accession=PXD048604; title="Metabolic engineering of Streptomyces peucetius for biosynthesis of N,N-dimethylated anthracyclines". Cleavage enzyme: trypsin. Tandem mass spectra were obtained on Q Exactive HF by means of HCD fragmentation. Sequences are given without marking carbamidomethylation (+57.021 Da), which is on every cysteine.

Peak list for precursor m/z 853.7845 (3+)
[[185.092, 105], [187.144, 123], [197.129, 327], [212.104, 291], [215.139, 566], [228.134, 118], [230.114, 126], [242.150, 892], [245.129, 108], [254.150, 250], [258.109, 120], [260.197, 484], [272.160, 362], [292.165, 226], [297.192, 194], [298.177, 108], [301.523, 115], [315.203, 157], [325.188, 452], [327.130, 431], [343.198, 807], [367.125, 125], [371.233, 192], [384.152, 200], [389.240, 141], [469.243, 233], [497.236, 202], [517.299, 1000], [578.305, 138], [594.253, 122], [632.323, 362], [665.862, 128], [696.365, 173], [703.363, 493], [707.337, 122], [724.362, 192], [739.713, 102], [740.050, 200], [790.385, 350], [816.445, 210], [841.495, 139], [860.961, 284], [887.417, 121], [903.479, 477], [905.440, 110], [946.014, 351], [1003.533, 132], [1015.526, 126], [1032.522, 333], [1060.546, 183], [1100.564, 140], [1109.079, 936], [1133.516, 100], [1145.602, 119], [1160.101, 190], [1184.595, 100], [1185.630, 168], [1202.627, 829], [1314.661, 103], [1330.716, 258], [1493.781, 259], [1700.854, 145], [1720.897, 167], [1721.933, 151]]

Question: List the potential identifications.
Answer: AGLTPNDGLGGIYKGLESLADGAEIK - 0.99

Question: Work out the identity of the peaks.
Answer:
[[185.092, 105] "?", [187.144, 123] "LT-CO internal", [197.129, 327] "LT-H2O internal", [212.104, 291] "PN internal", [215.139, 566] "LT internal", [228.134, 118] "GLG internal", [230.114, 126] "?", [242.150, 892] "b3", [245.129, 108] "?", [254.150, 250] "GLT-H2O internal", [258.109, 120] "GAE internal", [260.197, 484] "y2", [272.160, 362] "GLT internal", [292.165, 226] "YK internal", [297.192, 194] "?", [298.177, 108] "?", [301.523, 115] "?", [315.203, 157] "a4", [325.188, 452] "b4-H2O", [327.130, 431] "PND internal", [343.198, 807] "b4", [367.125, 125] "?", [371.233, 192] "y3-H2O", [384.152, 200] "PNDG internal", [389.240, 141] "y3", [469.243, 233] "?", [497.236, 202] "PNDGL internal", [517.299, 1000] "y5", [578.305, 138] "?", [594.253, 122] "?", [632.323, 362] "y6", [665.862, 128] "y13(2+)", [696.365, 173] "?", [703.363, 493] "y7", [707.337, 122] "?", [724.362, 192] "?", [739.713, 102] "?", [740.050, 200] "?", [790.385, 350] "?", [816.445, 210] "y8", [841.495, 139] "?", [860.961, 284] "y17(2+)", [887.417, 121] "?", [903.479, 477] "y9", [905.440, 110] "?", [946.014, 351] "y19(2+)", [1003.533, 132] "y20(2+)", [1015.526, 126] "?", [1032.522, 333] "y10", [1060.546, 183] "y21(2+)", [1100.564, 140] "y22-NH3(2+)", [1109.079, 936] "y22(2+)", [1133.516, 100] "?", [1145.602, 119] "y11", [1160.101, 190] "?", [1184.595, 100] "?", [1185.630, 168] "?", [1202.627, 829] "y12", [1314.661, 103] "?", [1330.716, 258] "y13", [1493.781, 259] "y14", [1700.854, 145] "?", [1720.897, 167] "y17", [1721.933, 151] "?"]

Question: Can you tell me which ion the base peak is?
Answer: The signal at m/z 517.299 corresponds to y5, namely the last 5 residues (GAEIK), charge 1+.

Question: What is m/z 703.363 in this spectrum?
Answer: m/z 703.363 is due to y7, that is, the last 7 residues (ADGAEIK), charge 1+.